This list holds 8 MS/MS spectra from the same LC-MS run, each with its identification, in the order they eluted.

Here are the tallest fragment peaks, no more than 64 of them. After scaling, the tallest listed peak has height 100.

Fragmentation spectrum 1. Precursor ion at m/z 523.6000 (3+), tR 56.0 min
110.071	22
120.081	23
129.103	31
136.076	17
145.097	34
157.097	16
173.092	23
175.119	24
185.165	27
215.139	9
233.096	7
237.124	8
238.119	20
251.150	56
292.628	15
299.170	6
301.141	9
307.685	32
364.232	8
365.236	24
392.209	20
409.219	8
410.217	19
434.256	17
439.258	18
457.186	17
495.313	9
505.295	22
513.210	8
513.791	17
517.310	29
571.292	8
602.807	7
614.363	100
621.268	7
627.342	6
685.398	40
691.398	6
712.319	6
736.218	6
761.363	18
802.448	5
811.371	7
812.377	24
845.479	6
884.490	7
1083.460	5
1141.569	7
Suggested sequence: TAPSAPC[Carbamidomethyl]AQAPQLTR
Estimated probability: 0.99
Modified residues: carbamidomethylation on C7; Order not shown by the fragments: T1-A2, P3-A5, P6-C7, A8-Q9, Q12-T14
What each peak is: 145.097: a(2)+, 173.092: b(2)+, 175.119: y(1)+, 299.170: y(5)-NH3++, 307.685: y(5)++, 457.186: int. PC[Carbamidomethyl]AQ, 513.210: int. PSAPC[Carbamidomethyl], 517.310: y(4)+, 571.292: y(10)++, 614.363: y(5)+, 685.398: y(6)+, 884.490: y(8)+, 1141.569: y(10)+

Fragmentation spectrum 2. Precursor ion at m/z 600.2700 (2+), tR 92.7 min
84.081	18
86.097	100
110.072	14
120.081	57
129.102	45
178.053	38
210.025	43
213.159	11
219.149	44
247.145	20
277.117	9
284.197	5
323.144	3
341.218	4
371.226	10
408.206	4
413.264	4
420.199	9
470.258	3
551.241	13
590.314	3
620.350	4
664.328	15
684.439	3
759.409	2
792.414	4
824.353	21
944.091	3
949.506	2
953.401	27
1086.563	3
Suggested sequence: VFEC[Carbamidomethyl]LMMNR
Estimated probability: 0.99
Modified residues: carbamidomethylation on C4; Order not shown by the fragments: V1-F2, M7-R9
What each peak is: 86.097: imm L/I, 120.081: imm F, 219.149: a(2)+, 247.145: b(2)+, 277.117: int. FE, 420.199: y(3)+, 551.241: y(4)+, 664.328: y(5)+, 824.353: y(6)+, 953.401: y(7)+

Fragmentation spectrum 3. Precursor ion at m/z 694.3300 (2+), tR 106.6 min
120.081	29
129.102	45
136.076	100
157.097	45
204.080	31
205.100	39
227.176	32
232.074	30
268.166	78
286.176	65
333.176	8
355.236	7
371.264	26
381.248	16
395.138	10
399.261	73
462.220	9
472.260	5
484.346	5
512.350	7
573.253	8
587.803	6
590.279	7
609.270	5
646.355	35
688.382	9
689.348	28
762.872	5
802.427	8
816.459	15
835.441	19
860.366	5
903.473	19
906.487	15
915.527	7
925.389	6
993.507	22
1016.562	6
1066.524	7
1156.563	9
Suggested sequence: C[Carbamidomethyl]AYSAFLMATPR
Estimated probability: 0.90
Modified residues: carbamidomethylation on C1; Order not shown by the fragments: C1-A2, L7-R12
What each peak is: 120.081: imm F, 136.076: imm Y, 204.080: a(2)+, 232.074: b(2)+, 395.138: b(3)+, 688.382: y(6)+, 835.441: y(7)+, 906.487: y(8)+, 993.507: y(9)+, 1156.563: y(10)+

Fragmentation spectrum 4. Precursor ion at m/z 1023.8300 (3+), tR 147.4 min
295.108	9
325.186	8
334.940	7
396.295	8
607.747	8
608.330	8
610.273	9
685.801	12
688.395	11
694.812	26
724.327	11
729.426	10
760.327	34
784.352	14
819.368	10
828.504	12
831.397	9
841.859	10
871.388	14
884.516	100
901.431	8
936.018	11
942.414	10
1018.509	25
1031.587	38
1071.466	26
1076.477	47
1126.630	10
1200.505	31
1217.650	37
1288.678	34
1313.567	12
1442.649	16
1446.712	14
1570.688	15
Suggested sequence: AADEFHIEYPSQMYVADAFPVQSNIVK
Estimated probability: 0.90
Modified residues: none; Order not shown by the fragments: A1-I7, E8-Y9, P10-Q12, D17-A18, P20-V21, Q22-K27
What each peak is: 295.108: int. MY, 325.186: int. PVQ, 685.801: b(12)-H2O++, 688.395: y(6)+, 694.812: b(12)++, 760.327: b(13)++, 784.352: b(7)+, 841.859: b(14)++, 884.516: y(8)+, 1031.587: y(9)+, 1076.477: b(9)+, 1217.650: y(11)+, 1288.678: y(12)+
Probably co-isolated: KPNYLIVDKQTTVQEIEEAFNGFC[Carbamidomethyl]AR (3+, m/z 1024.19): 610.273: y(5)+, 729.426: b(6)+, 871.388: y(7)+, 1071.466: y(9)+, 1200.505: y(10)+, 1570.688: y(13)+

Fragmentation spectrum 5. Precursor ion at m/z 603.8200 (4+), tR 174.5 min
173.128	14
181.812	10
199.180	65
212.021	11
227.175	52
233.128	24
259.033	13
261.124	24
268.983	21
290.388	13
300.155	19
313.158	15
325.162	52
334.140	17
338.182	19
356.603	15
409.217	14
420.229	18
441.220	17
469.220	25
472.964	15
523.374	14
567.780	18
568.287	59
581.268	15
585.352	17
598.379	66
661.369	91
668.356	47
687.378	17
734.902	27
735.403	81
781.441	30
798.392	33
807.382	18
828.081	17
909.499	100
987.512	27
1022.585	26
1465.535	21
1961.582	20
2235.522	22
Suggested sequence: SLHMVFTQFGEIIQLMSFRK
Estimated probability: 0.90
Modified residues: none; Order not shown by the fragments: S1-H3, F6-Q8, G10-I12, M16-K20
What each peak is: 173.128: a(2)+, 300.155: int. GEI, 334.140: int. FGE, 338.182: b(3)+, 469.220: b(4)+, 568.287: b(5)+, 661.369: y(11)++, 668.356: y(5)+, 734.902: y(12)++, 781.441: y(6)+, 798.392: b(7)-H2O+, 909.499: y(7)+, 1022.585: y(8)+

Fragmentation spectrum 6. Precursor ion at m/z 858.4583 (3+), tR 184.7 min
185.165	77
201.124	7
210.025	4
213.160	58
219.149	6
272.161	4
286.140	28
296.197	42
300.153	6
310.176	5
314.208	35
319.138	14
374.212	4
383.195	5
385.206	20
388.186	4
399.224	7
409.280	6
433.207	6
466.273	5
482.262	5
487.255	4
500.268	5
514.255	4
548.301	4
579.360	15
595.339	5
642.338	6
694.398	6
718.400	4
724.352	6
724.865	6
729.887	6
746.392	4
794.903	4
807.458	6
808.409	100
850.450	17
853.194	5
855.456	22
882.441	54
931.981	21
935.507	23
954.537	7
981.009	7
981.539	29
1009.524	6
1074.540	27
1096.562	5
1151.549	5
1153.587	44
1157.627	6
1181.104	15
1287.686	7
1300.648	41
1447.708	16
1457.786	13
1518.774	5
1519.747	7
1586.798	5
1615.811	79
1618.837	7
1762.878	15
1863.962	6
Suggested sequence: LVTIGEVVFPAFFGDSSLDLYKR
Estimated probability: 0.99
Modified residues: none; Order not shown by the fragments: L1-V2, I4-E6, Y21-R23
What each peak is: 185.165: a(2)+, 201.124: int. VT, 213.160: b(2)+, 272.161: int. TIG, 286.140: int. GEV, 296.197: b(3)-H2O+, 300.153: int. IGE, 314.208: b(3)+, 385.206: int. GEVV, 399.224: int. IGEV, 409.280: b(4)-H2O+, 466.273: y(3)+, 482.262: y(8)-H2O++, 579.360: y(4)+, 595.339: b(6)-H2O+, 694.398: y(5)+, 724.352: y(12)++, 807.458: y(6)+, 808.409: y(14)++, 981.009: y(17)++, 981.539: y(8)+, 1096.562: y(9)+, 1153.587: y(10)+, 1181.104: y(21)++, 1300.648: y(11)+, 1447.708: y(12)+, 1518.774: y(13)+, 1615.811: y(14)+, 1762.878: y(15)+

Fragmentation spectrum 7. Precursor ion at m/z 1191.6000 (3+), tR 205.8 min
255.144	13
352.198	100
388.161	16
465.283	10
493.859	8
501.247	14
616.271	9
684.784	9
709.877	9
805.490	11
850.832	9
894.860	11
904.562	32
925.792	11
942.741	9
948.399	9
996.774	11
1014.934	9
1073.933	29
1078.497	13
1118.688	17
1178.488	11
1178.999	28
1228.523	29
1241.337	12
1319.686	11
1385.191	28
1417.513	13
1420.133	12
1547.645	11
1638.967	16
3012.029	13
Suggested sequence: YSHIDMGGC[Carbamidomethyl]SGDHPSVSFPNPLVTLVAGLVLPHV
Estimated probability: 0.90
Modified residues: carbamidomethylation on C9; Order not shown by the fragments: Y1-H3, M6-H13, P14-V16, S17-F18, P19-L22, T24-L25, A27-V30, H33-V34
What each peak is: 255.144: y(2)+, 352.198: y(3)+, 388.161: b(3)+, 465.283: y(4)+, 501.247: b(4)+, 616.271: b(5)+, 805.490: y(8)+, 850.832: b(16)++, 904.562: y(9)+, 1118.688: y(11)+, 1178.488: b(22)++, 1178.999: b(22)++ M+1, 1417.513: b(13)+, 1638.967: y(16)+

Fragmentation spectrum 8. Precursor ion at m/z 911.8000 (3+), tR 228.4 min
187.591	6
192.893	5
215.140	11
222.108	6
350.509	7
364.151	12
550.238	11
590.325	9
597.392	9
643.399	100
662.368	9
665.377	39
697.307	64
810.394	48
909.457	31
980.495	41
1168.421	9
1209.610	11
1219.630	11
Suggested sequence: FDTLIDLYDTLTITQAVLFC[Carbamidomethyl]NTR
Estimated probability: 0.90
Modified residues: carbamidomethylation on C20; Order not shown by the fragments: F1-T3, D6-I13, T14-Q15, C20-R23
What each peak is: 215.140: int. TL, 364.151: b(3)+, 550.238: y(4)+, 590.325: b(5)+, 697.307: y(5)+, 810.394: y(6)+, 909.457: y(7)+, 980.495: y(8)+, 1209.610: y(10)+

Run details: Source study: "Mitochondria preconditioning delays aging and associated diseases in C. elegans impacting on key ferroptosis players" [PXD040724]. In terms of species, the sample is from Caenorhabditis elegans. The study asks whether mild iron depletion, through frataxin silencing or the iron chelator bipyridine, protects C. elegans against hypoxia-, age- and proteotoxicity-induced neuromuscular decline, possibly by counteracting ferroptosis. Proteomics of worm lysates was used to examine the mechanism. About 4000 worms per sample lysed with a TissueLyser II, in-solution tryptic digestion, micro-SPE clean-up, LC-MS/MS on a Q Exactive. Experimental condition: material: whole worms; extract: tryptic digest of worm lysate. Digest: trypsin. The data come from Q Exactive.